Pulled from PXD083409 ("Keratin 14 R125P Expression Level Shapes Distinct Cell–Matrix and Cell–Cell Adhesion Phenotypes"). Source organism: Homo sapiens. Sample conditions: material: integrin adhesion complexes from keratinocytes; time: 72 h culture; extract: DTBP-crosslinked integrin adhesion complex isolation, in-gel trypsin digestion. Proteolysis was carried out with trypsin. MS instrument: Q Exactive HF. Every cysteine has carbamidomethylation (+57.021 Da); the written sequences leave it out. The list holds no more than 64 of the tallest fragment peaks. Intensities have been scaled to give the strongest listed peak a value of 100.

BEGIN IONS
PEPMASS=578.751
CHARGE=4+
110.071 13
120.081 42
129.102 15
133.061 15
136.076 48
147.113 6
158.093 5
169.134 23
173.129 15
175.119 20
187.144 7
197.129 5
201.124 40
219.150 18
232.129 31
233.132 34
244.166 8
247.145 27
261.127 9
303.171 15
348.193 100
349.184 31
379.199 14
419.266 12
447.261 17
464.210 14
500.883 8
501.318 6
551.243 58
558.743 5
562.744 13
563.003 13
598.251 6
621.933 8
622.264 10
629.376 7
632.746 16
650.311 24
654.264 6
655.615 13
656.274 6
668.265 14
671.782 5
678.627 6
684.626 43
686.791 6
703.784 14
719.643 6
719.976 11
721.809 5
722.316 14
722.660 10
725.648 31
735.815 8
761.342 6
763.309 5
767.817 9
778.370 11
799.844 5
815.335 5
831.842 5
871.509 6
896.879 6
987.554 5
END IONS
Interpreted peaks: {"175.119": "y1", "349.184": "y3", "464.210": "y4", "551.243": "y5", "650.311": "y6", "778.370": "y7", "896.879": "y16(2+)", "261.127": "b2", "158.093": "y1-NH3", "761.342": "y7-NH3", "197.129": "b2-CH4SO", "233.132": "a2", "136.076": "imm. Y"}
Matches:
  M(ox)LSTAYEQSAQAAQQVSDSSR with a calcium ion in place of two protons (+37.947 Da) (unlocalised) [0.40]
Measured neutral mass: 2310.975 Da